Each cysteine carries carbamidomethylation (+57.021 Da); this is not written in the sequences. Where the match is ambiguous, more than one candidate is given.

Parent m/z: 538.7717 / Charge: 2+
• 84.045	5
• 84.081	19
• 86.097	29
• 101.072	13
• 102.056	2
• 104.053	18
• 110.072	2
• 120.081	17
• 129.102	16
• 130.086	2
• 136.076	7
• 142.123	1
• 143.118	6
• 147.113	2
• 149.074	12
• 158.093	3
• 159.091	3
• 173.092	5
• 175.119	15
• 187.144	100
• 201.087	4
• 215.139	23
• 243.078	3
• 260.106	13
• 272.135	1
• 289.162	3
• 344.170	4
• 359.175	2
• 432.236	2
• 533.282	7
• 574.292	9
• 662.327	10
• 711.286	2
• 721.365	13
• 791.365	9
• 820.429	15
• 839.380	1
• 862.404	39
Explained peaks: 187.144 -> a2, 862.404 -> y7, 86.097 -> imm(L/I), 215.139 -> b2, 175.119 -> y1, 662.327 -> y5, 791.365 -> y6, 533.282 -> y4, 173.092 -> TA internal, 84.045 -> imm(E-H2O), 344.170 -> y2-NH3, 201.087 -> AE internal, 159.091 -> imm(W), 158.093 -> y1-NH3, 102.056 -> imm(E), 432.236 -> y3
Peptide call: TLAEETAWR
Certainty: 99%
Modifications: none
Intensity explained: 60%
Bonds covered: 6 of 8
Order not shown by the fragments: T1-L2, A7-W8

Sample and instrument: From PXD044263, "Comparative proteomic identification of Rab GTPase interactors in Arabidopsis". Material from Arabidopsis thaliana was analysed. The sample: strain: Col-0; material: roots; treatment: naphthyl acetic acid; dose: 5 µM; time: 3 days after treatment (17 days growth); medium: 0.3x Murashige and Skoog, 1% sucrose, liquid; extract: anti-GFP co-immunoprecipitation of crosslinked microsomes. The digesting enzyme was trypsin. Spectra were acquired on Q Exactive.